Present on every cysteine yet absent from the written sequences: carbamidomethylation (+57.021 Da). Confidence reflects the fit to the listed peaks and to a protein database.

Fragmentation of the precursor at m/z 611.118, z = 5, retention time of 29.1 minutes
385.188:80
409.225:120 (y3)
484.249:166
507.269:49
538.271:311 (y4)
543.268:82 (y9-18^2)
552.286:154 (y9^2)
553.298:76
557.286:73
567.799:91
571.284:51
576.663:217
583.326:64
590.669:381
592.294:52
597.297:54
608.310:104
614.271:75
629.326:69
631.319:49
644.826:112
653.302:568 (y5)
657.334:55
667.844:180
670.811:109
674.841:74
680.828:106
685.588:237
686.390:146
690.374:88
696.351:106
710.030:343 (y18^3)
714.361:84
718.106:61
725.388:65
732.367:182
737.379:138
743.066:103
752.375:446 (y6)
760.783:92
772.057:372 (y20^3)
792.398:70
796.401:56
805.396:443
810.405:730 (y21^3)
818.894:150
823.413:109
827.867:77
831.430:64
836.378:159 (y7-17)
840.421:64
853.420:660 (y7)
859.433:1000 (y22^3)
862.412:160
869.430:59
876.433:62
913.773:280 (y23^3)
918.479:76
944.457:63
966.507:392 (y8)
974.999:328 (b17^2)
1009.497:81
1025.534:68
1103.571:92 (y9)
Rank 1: AKLYFDSVGHYSRPDVLHLTVN[Deamidated]EHPR
Conf.: 90%
Not ruled out: none close
PTMs: deamidation on N22
Calculated monoisotopic mass: 3050.5363 Da
Bonds covered: 12 of 25
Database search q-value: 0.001
Precursor neutral mass: 3050.554 Da
Order not fixed by the main ion series: A1-L3, S7-V8, G9-L17, H24-R26

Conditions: The analysed material came from Arabidopsis thaliana. Recorded for this sample: material: rosette leaf, StrepTactin affinity eluate. Digestion enzyme: trypsin. Note that the instrument was Q Exactive.